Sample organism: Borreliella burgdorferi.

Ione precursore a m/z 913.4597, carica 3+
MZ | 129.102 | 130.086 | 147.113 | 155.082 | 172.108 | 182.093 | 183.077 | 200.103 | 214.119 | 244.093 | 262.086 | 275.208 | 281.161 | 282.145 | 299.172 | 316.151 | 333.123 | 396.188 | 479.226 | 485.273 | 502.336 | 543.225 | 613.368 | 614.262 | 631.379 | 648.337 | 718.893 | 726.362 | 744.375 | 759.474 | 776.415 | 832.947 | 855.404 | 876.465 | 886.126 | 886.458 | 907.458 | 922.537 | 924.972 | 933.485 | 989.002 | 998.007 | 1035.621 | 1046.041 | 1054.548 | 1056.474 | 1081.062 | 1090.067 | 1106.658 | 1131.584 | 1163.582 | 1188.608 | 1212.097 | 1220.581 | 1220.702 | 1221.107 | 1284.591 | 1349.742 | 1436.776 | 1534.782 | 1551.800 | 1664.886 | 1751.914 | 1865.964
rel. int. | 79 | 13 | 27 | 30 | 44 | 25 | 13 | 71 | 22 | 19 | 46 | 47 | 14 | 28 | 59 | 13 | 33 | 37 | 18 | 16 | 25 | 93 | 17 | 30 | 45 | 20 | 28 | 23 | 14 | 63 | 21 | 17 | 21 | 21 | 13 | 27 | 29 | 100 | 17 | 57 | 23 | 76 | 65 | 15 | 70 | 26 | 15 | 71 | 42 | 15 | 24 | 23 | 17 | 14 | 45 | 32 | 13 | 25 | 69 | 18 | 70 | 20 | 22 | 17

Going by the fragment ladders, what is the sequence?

Taking the precursor at m/z 913.4597 with its charge of 3+, we get a neutral mass of 2737.357 Da.

Start at 19.018 (water plus a proton) and follow the y series from the C-terminus:
y1 147.113: +128.095 = K
y2 275.208: +128.095 = K
y4 502.336: +227.128 = tentatively A + R, or L/I + N, or Q + V, order unknown
y5 631.379: +129.043 = E
y6 759.474: +128.095 = K
y7 922.537: +163.063 = Y
y8 1035.621: +113.084 = L/I
y9 1106.658: +71.037 = A
y10 1220.702: +114.044 = N
y11 1349.742: +129.040 = E
y12 1436.776: +87.034 = S
y13 1551.800: +115.024 = D
y14 1664.886: +113.086 = L/I
y15 1751.914: +87.028 = S
y16 1865.964: +114.050 = N
Subtract the last y ion from the whole peptide (MH+): 872.40 = an open gap

b series, read from the N-terminus, beginning at a proton (1.007):
b2 200.103: +199.096 = tentatively A + Q, order unknown
b3 299.172: +99.069 = V
b? 744.375: +445.203 = an open gap

Across the two ladders, b 744.375 to the complement of y 1865.964: 129.03 = E

Result: <199.096>V<445.203>ENSLDSENALYKE<227.128>KK, incomplete where a mass is shown. Each L may be isoleucine.

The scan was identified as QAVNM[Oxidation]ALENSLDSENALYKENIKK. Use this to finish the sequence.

199.096: QA, 199.096 by calculation
445.203: NM[Oxidation]AL, 445.200 by calculation
227.128: NI, 227.127 by calculation
The whole peptide comes to 2737.359 Da, against 2737.357 measured.

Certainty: 99%
Annotation: 129.102 [y1-H2O+], 130.086 [y1-NH3+], 147.113 [y1+], 172.108 [a2+], 182.093 [b2-H2O+], 183.077 [b2-NH3+], 200.103 [b2+], 214.119 [int(VN)], 244.093 [int(EN)], 262.086 [int(NM[Oxidation])], 275.208 [y2+], 281.161 [b3-H2O+], 282.145 [b3-NH3+], 299.172 [b3+], 316.151 [int(SLD)], 333.123 [int(NM[Oxidation]A)], 396.188 [b4-NH3+], 485.273 [int(KENI)], 502.336 [y4+], 543.225 [b5-NH3+], 613.368 [y5-H2O+], 614.262 [b6-NH3+], 631.379 [y5+], 718.893 [y12++], 726.362 [b7-H2O+], 744.375 [b7+], 759.474 [y6+], 832.947 [y14++], 855.404 [b8-H2O+], 876.465 [y15++], 907.458 [parent-H2O+++], 922.537 [y7+], 924.972 [y16-NH3++], 933.485 [y16++], 989.002 [y17-H2O++], 998.007 [y17++], 1035.621 [y8+], 1046.041 [y18-NH3++], 1054.548 [y18++], 1056.474 [b10-H2O+], 1081.062 [y19-H2O++], 1090.067 [y19++], 1106.658 [y9+], 1131.584 [y20-CH4SO++], 1163.582 [y20++], 1212.097 [y21-NH3++], 1220.702 [y10+], 1284.591 [b12-H2O+], 1349.742 [y11+], 1436.776 [y12+], 1534.782 [y13-NH3+], 1551.800 [y13+], 1664.886 [y14+], 1751.914 [y15+], 1865.964 [y16+]